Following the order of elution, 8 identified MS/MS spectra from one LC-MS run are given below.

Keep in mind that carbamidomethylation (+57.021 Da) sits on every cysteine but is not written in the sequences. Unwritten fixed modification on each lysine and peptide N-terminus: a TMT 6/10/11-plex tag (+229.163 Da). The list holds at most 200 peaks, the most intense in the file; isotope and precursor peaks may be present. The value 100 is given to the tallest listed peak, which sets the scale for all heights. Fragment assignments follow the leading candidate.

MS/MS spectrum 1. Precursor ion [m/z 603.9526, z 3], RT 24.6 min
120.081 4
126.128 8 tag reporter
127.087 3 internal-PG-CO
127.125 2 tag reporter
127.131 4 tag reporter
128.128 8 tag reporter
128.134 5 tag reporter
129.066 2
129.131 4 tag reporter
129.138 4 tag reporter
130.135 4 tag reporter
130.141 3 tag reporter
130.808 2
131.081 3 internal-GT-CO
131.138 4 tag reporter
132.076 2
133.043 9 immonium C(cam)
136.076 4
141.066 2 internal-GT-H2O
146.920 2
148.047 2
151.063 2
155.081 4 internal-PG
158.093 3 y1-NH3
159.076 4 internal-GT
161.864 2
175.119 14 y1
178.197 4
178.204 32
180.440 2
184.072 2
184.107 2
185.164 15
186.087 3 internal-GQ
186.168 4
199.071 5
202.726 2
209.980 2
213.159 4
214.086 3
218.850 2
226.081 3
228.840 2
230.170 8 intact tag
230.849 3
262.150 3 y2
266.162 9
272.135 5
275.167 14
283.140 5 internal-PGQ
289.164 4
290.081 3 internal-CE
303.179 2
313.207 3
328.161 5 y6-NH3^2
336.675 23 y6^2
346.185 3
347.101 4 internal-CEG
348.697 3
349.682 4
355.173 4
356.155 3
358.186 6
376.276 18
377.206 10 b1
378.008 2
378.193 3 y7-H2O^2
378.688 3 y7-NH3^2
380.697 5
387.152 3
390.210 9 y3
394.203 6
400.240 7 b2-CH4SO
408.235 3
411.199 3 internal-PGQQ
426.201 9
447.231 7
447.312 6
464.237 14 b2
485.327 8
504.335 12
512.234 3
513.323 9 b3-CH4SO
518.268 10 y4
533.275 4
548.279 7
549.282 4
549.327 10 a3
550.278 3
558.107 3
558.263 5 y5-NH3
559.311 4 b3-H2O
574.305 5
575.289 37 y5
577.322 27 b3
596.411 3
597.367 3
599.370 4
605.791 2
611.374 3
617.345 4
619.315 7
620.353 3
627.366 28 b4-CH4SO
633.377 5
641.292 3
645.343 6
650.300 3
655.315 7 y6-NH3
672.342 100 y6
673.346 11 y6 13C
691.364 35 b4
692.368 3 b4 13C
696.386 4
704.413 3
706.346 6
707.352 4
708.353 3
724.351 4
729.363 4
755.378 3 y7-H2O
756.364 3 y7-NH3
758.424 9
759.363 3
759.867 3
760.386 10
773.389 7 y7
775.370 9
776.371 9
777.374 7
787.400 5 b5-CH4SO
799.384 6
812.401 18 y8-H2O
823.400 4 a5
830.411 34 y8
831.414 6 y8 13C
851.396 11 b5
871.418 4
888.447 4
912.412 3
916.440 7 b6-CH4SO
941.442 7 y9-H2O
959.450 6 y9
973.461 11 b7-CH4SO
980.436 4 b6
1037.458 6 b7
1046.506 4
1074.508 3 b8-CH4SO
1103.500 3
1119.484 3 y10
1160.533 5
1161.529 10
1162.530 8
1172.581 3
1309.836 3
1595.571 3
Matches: {"M[Oxidation]SINCEGTPGQQSR": "99%"}
Explained intensity: 57%; Protein match: Properdin (Cfp, P11680)

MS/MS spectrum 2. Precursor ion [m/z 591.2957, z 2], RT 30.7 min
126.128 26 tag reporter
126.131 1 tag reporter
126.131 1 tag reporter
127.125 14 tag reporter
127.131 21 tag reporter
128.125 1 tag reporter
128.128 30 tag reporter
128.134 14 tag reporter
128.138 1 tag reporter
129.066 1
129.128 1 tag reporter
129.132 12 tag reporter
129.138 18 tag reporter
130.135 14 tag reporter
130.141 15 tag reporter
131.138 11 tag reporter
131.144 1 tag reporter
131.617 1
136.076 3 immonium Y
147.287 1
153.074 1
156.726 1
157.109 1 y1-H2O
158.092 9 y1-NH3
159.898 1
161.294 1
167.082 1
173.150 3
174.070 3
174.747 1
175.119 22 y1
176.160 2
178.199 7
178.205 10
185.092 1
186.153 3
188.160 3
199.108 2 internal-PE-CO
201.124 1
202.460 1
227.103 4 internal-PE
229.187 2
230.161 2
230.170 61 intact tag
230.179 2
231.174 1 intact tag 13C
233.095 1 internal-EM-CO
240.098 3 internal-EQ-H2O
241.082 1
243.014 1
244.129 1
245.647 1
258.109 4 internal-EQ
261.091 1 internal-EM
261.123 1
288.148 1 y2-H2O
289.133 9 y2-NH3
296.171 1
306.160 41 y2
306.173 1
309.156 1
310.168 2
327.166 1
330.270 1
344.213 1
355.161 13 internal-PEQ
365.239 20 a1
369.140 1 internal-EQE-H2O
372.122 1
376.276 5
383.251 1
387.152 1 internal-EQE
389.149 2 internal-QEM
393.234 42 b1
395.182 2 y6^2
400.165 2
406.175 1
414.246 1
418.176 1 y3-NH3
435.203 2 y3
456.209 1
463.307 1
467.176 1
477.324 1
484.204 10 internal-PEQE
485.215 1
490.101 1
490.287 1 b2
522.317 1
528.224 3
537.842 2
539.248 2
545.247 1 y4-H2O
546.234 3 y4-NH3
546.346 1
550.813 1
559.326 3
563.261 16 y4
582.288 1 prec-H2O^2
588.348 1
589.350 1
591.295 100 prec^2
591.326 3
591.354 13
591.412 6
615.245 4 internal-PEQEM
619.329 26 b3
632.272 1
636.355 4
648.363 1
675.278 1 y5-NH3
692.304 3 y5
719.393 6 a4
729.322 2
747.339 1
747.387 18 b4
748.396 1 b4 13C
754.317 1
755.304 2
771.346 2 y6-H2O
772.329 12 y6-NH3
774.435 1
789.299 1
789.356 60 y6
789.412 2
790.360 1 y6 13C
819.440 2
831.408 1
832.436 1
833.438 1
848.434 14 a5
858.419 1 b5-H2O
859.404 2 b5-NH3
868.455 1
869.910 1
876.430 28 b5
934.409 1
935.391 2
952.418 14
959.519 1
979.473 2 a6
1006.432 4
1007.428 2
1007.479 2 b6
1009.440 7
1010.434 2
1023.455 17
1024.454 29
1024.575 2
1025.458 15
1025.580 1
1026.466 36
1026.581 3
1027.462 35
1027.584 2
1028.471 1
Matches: {"YPEQEMR": "99%"}
Explained intensity: 71%; Protein match: Iodotyrosine deiodinase 1 (Iyd, Q9DCX8)

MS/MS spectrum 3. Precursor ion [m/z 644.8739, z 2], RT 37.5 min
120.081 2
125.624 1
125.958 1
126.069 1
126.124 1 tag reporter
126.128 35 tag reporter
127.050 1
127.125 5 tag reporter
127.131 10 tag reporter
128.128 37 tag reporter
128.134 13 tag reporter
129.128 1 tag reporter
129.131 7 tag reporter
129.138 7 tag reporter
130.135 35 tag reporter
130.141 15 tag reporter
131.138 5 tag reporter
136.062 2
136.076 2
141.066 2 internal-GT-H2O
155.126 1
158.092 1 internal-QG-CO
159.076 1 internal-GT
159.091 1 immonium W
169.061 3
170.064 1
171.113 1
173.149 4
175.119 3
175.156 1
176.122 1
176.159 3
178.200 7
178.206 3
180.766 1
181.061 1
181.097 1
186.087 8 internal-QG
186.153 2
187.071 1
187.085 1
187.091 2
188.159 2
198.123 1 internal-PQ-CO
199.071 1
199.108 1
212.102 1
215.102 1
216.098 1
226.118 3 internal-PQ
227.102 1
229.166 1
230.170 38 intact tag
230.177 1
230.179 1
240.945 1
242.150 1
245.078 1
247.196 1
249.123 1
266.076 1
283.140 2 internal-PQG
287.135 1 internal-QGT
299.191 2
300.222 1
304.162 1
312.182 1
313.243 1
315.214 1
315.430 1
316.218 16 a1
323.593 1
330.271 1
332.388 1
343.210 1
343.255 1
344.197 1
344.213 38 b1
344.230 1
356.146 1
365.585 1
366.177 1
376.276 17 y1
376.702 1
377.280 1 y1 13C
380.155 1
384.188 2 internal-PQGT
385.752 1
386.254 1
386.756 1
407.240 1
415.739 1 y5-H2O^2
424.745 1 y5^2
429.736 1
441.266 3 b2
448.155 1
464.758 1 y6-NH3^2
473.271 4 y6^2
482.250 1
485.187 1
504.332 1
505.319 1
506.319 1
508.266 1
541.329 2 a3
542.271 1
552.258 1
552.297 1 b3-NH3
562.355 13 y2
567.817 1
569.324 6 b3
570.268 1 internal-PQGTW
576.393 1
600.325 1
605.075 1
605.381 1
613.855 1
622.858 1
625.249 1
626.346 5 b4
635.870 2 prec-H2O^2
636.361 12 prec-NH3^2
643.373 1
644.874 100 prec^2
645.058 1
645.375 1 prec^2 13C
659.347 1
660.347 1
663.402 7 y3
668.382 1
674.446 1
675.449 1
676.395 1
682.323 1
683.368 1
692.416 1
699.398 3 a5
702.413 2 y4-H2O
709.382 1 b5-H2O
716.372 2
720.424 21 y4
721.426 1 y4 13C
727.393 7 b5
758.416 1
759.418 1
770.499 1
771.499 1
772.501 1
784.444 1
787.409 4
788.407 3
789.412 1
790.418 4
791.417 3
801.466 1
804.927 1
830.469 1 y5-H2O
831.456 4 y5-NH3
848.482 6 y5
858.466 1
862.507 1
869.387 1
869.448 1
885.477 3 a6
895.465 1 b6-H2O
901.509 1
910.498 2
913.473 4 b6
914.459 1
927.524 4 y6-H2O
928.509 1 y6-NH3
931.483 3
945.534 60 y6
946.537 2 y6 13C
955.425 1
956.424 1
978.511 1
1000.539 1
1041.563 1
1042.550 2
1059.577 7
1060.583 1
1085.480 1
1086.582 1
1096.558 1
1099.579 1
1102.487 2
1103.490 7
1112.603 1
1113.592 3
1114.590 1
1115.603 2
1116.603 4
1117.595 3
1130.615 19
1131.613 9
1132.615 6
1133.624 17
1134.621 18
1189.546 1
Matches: {"NPQGTWK": "99%"}
Explained intensity: 71%; Protein match: Aldehyde oxidase 1 (Aox1, O54754)

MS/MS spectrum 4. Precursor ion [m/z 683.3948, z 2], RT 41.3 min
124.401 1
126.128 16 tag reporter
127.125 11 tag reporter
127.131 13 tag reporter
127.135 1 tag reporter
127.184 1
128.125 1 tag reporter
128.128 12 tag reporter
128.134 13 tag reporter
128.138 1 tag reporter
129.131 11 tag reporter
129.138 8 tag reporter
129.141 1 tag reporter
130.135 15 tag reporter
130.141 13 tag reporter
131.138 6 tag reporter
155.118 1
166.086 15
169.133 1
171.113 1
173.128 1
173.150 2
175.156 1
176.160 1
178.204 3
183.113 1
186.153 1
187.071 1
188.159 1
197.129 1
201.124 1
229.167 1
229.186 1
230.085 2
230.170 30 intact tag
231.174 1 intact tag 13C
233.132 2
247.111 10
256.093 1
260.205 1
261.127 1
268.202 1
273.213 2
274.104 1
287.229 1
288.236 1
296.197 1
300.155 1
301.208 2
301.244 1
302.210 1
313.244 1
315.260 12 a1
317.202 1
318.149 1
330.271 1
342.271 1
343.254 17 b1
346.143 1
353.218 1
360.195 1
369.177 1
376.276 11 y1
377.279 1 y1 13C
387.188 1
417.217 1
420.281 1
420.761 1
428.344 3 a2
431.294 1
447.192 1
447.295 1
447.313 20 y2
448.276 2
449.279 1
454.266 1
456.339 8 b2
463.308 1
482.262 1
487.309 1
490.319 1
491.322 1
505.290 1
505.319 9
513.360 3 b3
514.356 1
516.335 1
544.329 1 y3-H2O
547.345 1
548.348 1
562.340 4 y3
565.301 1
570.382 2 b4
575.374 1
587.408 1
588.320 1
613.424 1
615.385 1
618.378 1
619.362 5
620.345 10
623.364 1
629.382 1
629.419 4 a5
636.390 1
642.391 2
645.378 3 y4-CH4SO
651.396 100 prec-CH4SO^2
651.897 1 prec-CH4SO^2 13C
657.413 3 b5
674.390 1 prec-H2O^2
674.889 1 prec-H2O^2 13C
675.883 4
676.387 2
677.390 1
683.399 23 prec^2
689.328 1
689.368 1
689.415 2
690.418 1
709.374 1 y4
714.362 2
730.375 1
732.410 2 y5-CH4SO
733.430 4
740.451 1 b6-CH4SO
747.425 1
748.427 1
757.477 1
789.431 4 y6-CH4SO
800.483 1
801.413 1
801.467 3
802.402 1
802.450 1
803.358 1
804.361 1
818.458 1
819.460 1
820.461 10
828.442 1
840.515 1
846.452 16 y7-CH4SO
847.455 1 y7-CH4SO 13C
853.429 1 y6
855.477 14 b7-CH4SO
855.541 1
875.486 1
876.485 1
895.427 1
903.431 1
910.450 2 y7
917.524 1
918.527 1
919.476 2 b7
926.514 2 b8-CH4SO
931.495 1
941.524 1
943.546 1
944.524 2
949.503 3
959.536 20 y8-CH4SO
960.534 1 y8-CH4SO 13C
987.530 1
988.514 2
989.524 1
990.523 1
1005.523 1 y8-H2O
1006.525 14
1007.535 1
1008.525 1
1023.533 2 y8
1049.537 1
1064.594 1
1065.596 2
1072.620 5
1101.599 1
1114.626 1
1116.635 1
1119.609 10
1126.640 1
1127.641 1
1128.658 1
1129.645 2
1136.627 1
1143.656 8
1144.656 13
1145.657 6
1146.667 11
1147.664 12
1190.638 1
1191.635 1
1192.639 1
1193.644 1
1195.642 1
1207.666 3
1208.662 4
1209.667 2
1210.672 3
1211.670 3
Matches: {"IIGGSM[Oxidation]DAK": "99%"}
Explained intensity: 61%; Protein match: Haptoglobin (Hp, Q61646)

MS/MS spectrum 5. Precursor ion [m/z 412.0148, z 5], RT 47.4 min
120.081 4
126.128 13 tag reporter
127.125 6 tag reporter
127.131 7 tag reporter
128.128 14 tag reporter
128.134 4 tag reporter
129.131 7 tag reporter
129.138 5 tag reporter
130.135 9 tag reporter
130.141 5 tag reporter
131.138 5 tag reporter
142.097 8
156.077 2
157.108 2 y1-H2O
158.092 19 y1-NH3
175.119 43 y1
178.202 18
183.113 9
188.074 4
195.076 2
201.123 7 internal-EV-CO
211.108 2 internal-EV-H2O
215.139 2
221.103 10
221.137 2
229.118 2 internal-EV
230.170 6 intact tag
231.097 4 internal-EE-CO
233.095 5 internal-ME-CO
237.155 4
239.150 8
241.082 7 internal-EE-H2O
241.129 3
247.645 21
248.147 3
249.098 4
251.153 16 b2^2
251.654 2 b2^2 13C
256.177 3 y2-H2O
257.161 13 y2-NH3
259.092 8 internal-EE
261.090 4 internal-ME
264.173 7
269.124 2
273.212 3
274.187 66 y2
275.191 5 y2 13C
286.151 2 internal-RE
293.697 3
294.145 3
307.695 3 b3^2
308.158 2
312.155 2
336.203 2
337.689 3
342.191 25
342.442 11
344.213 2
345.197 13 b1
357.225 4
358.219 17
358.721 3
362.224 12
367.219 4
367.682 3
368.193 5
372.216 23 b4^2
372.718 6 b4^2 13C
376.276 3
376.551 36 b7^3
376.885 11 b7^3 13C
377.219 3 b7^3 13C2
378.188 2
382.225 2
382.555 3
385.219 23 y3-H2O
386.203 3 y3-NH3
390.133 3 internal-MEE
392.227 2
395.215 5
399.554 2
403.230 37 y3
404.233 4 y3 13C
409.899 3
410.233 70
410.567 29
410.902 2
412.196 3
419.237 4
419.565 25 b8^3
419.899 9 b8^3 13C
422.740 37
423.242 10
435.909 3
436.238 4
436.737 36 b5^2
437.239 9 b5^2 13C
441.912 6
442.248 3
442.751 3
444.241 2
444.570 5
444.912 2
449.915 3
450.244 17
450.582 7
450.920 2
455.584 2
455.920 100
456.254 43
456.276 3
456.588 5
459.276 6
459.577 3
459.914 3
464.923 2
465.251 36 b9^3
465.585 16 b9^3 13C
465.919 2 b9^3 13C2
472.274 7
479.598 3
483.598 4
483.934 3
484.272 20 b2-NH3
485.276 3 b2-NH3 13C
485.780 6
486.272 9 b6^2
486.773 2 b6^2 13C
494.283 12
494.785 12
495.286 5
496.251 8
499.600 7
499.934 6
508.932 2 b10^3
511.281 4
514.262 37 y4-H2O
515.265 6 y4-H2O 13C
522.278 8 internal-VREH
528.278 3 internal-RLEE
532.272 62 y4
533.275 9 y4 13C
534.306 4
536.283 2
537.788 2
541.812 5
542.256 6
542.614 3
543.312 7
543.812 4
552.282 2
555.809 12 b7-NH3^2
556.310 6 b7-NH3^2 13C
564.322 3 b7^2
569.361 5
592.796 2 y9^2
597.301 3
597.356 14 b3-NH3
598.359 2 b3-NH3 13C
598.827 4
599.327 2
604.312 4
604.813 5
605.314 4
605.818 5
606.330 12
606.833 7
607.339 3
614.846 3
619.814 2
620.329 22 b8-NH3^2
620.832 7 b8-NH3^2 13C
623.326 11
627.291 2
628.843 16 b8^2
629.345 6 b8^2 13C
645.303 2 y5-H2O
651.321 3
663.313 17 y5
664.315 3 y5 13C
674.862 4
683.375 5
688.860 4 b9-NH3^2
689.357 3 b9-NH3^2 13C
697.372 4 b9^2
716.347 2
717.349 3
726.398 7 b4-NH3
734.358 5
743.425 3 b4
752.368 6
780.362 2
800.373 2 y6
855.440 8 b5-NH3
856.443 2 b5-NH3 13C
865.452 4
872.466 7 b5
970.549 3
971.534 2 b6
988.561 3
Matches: {"DRLEEVREHMEEVR": "99%"}
Explained intensity: 52%; Protein match: Apolipoprotein E (Apoe, P08226)

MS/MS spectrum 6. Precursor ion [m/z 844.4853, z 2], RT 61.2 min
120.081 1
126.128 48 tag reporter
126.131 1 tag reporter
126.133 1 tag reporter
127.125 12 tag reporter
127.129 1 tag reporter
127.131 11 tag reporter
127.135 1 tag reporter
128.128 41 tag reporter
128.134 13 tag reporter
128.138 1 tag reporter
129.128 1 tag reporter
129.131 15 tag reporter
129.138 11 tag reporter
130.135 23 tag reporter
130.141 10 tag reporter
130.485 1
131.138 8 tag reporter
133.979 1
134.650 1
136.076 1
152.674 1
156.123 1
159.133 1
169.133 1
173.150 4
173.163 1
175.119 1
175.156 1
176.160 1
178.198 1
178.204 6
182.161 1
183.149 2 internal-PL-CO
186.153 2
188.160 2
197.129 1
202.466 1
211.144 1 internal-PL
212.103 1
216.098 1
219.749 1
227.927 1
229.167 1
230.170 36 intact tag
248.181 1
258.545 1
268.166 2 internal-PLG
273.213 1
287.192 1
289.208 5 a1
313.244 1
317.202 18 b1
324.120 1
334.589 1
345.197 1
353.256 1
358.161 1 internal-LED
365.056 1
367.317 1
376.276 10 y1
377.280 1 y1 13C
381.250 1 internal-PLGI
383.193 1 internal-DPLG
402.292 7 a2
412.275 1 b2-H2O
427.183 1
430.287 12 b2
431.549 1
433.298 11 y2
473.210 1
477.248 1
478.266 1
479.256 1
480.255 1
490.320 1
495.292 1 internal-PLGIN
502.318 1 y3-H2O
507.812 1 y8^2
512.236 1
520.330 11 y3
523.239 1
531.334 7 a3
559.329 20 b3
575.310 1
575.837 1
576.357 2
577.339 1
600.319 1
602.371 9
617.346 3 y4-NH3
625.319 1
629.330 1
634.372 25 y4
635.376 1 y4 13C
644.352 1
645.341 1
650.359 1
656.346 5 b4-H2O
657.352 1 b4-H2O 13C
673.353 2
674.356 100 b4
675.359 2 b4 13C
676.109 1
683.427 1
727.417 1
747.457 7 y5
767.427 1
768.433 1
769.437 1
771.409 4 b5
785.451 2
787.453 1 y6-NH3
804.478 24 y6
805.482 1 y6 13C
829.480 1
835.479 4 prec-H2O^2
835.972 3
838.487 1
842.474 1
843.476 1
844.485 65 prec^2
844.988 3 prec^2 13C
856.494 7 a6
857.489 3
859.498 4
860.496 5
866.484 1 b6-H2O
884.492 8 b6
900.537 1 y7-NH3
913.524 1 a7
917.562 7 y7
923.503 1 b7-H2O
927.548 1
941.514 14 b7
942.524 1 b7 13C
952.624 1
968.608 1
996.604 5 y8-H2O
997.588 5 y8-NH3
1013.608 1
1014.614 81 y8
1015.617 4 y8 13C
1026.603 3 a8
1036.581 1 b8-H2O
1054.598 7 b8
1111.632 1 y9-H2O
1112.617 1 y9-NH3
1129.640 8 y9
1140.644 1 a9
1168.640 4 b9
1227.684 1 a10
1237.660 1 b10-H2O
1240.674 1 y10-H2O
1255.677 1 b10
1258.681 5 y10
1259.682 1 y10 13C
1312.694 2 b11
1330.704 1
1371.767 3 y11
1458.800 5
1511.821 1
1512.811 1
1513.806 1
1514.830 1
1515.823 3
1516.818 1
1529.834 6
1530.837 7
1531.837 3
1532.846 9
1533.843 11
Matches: {"SLEDPLGINSGK": "99%"}
Explained intensity: 85%; Protein match: Integrin alpha-1 (Itga1, Q3V3R4)

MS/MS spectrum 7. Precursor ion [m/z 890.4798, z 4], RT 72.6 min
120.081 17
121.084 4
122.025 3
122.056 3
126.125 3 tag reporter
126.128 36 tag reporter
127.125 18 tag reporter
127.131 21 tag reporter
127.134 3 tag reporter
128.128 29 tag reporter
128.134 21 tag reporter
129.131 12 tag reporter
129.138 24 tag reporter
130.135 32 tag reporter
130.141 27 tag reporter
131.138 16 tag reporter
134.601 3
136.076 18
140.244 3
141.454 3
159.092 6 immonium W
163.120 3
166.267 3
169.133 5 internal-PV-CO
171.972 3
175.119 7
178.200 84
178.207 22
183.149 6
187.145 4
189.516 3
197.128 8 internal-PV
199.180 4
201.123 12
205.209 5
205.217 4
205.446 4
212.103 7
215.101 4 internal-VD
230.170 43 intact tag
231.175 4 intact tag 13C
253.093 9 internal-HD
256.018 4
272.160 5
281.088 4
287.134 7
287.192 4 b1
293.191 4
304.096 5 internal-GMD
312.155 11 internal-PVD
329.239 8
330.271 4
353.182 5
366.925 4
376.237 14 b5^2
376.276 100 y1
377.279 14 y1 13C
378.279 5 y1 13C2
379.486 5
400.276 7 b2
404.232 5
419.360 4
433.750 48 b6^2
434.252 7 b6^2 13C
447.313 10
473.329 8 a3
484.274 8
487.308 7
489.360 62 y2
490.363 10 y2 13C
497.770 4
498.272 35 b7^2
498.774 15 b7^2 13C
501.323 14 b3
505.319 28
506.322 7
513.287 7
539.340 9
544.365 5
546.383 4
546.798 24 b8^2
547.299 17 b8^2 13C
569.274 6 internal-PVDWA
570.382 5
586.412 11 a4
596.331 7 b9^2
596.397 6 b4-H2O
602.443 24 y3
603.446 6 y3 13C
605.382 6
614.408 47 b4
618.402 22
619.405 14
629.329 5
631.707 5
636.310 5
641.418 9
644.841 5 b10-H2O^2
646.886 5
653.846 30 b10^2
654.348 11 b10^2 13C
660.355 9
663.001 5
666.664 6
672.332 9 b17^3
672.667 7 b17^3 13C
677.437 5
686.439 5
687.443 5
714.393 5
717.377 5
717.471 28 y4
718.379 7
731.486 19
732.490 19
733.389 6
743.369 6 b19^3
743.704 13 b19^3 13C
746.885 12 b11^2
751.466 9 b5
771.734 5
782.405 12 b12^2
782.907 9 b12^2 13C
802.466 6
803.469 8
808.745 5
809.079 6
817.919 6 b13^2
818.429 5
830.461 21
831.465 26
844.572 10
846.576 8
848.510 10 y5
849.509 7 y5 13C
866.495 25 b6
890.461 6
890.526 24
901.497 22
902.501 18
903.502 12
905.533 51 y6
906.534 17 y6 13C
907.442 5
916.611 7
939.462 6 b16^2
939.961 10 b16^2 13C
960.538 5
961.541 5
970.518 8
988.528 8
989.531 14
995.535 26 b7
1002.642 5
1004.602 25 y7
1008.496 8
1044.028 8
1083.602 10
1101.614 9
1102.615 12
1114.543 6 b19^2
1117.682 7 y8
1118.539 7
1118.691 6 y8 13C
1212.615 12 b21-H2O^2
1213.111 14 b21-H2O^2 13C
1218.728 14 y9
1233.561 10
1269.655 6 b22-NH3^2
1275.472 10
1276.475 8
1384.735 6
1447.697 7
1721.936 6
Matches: {"GITLHDEPVDWAAAGDHVNLTLVGMDIIK": "99%"}
Explained intensity: 58%; Protein match: HBS1-like protein (Hbs1l, Q69ZS7)

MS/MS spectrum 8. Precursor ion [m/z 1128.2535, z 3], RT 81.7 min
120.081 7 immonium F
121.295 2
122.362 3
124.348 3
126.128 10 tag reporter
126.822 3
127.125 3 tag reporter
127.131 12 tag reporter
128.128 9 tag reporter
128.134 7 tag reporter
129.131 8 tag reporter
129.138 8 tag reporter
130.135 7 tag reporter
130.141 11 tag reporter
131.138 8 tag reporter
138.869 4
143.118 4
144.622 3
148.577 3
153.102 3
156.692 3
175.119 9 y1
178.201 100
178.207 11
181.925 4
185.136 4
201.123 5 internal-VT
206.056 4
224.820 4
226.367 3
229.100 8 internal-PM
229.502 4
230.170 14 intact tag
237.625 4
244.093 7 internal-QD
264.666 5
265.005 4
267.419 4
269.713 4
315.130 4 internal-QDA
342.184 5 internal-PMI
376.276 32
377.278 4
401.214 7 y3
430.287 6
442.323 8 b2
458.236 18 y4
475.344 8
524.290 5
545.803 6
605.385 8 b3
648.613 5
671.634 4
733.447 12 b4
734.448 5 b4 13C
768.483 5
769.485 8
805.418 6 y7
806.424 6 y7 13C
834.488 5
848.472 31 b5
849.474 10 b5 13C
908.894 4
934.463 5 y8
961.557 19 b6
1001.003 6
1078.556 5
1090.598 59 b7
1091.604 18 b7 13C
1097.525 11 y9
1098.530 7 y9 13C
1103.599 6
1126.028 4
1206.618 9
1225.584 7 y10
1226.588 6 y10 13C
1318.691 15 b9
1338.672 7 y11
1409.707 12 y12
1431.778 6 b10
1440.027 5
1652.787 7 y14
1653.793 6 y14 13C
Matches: {"IVYQDIEPMIVTVQDALQYESFIGPER": "99%"}
Explained intensity: 58%; Protein match: Aldehyde oxidase 3 (Aox3, G3X982)

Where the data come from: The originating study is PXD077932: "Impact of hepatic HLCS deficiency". Sample: Mus musculus. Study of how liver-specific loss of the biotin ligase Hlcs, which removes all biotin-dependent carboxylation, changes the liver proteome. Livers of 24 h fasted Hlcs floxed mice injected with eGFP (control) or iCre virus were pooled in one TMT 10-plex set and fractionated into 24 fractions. Sample details: run type: fraction series; material: liver; genotype: Hlcs floxed; time: 24 h fasted; tmt mix: eGFP-injected control and iCre-injected Hlcs liver knockout; fraction: 7. The peptides result from digestion with trypsin. Spectra were recorded on Orbitrap Fusion Lumos using HCD fragmentation.